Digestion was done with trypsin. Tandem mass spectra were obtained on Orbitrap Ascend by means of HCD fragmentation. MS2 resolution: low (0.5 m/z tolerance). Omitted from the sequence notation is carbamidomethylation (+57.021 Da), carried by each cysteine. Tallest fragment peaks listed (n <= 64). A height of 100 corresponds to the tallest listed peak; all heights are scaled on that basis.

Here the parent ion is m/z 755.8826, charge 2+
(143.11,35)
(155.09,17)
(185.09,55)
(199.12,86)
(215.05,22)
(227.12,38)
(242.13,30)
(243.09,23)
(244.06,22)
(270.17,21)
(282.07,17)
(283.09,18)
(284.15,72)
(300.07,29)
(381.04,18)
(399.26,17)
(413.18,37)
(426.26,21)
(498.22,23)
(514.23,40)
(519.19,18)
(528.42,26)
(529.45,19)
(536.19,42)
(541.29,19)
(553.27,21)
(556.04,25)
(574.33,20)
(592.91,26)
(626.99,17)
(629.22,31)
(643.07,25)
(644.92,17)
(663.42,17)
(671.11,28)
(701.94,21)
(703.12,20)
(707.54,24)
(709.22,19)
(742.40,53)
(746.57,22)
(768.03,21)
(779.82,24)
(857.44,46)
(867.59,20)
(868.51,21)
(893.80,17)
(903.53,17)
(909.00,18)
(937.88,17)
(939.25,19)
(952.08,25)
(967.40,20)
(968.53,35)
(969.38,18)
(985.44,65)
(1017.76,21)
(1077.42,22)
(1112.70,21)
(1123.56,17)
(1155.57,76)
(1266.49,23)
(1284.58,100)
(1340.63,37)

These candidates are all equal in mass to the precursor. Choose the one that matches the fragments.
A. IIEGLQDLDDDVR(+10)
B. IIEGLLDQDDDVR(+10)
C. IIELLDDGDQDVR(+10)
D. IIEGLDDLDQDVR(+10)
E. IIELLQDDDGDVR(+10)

A - IIEGLQDLDDDVR(+10). Matched b and y ions: 14 for A, 12 for B, 8 for C, 10 for D and 8 for E.

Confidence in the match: near certain
Marked peaks: 185.09 (y1), 199.12 (a2), 227.12 (b2), 284.15 (y2), 399.26 (y3), 413.18 (b4), 498.22 (a5), 514.23 (y4), 629.22 (y5), 643.07 (y11²⁺), 742.40 (y6), 857.44 (y7), 967.40 (y8-H2O), 985.44 (y8), 1155.57 (y10), 1284.58 (y11)